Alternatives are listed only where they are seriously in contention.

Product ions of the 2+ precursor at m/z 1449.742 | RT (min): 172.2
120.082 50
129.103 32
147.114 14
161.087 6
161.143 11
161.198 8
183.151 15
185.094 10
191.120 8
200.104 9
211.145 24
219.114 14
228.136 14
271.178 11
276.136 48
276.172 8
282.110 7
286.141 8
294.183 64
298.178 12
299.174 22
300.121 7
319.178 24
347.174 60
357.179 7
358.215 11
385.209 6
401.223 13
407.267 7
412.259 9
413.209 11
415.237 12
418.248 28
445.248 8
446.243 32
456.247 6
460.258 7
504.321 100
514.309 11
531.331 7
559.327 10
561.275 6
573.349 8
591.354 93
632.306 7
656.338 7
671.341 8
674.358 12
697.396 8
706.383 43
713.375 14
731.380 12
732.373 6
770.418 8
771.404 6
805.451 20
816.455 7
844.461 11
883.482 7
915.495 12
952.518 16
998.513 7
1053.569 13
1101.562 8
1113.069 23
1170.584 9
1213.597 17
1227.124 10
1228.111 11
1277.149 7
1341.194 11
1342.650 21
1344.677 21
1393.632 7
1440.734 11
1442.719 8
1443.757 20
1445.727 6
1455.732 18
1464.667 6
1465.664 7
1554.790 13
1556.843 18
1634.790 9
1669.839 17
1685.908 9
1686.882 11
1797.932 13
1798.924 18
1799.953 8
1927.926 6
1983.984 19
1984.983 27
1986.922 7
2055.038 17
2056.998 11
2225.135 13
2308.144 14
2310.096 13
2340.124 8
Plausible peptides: {"FAGAVLDGLAGEKDVIEC[Carbamidomethyl]TFVDSPLFK": "secure"}
Modifications: carbamidomethylation on C18; Calculated monoisotopic mass: 2897.4521 Da; Backbone bonds with an ion: 24 of 26; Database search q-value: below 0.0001; From protein: Malate dehydrogenase (MDH1-1, Q5AMP4); Location: 249-275; Protein's organism: Candida albicans; Neutral mass: 2897.469 Da
Ions assigned: Imm-F = 120.08; y1-H2O+ = 129.10; y1+ = 147.11; int(PL-CO) = 183.15; int(SP) = 185.09; a2+ = 191.12; int(AGA) = 200.10; int(PL) = 211.15; b2+ = 219.11; int(GAV) = 228.14; b3+ = 276.14; y2-H2O+ = 276.17; int(DSP-H2O) = 282.11; int(LDG) = 286.14; y2+ = 294.18; int(SPL) = 298.18; int(AGAV) = 299.17; int(DSP) = 300.12; a4+ = 319.18; b4+ = 347.17; int(DGLA) = 357.18; int(PLF) = 358.22; int(VLDG) = 385.21; y3+ = 407.27; int(DSPL) = 413.21; a5+ = 418.25; int(SPLF) = 445.25; b5+ = 446.24; y4+ = 504.32; a6+ = 531.33; b6+ = 559.33; y5-H2O+ = 573.35; y5+ = 591.35; b7-H2O+ = 656.34; b7+ = 674.36; y6+ = 706.38; b8-H2O+ = 713.38; b8+ = 731.38; b16-NH3++ = 770.42; y7+ = 805.45; b9+ = 844.46; b10+ = 915.50; y8+ = 952.52; y9+ = 1053.57; b12+ = 1101.56; y20++ = 1113.07; y21++ = 1170.58; y10+ = 1213.60; y22++ = 1227.12; y11+ = 1342.65; b14+ = 1344.68; prec-H2O++ = 1440.73; b15+ = 1443.76; y12+ = 1455.73; y13+ = 1554.79; b16+ = 1556.84; y14+ = 1669.84; y15+ = 1797.93; y15+ iso1 = 1798.92; y17+ = 1983.98; y17+ iso1 = 1984.98; y18+ = 2055.04; y20+ = 2225.14; b22+ = 2308.14

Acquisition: Sample from Candida albicans. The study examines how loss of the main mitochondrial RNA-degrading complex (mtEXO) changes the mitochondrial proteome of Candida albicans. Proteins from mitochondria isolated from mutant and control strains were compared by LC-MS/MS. Isolated mitochondria; filter-aided sample preparation with trypsin digestion on 30 kDa spin filters; LC-MS/MS on an LTQ Orbitrap Elite. Sample conditions: material: isolated mitochondria; extract: FASP trypsin digest. Protein cleavage by trypsin. The instrument was LTQ Orbitrap Elite, and the fragmentation method was HCD.